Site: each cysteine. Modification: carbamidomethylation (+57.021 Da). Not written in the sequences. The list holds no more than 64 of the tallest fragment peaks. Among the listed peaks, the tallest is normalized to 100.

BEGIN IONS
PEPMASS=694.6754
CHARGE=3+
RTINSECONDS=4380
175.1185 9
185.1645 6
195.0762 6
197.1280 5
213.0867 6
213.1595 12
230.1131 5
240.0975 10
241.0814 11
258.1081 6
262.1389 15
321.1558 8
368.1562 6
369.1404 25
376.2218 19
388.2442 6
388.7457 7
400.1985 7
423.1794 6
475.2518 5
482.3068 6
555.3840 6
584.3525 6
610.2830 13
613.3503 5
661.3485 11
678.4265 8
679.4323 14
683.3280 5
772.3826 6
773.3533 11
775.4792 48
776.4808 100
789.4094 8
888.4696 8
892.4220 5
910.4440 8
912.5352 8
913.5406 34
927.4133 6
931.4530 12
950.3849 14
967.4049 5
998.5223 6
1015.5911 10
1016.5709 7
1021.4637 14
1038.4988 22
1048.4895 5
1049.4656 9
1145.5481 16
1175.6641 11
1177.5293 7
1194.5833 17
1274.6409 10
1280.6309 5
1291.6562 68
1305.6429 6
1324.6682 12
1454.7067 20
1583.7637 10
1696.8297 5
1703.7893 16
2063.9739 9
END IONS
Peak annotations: none
Peptide: unknown

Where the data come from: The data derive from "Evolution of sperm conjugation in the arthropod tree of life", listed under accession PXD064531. Sample conditions: organism: Cuerna striata; material: spermatostyles (pooled from several males); extract: SDS-PAGE gel slice, in-gel tryptic digest; fraction: gel slice 2. The protease here was trypsin. The data come from Orbitrap Fusion Lumos.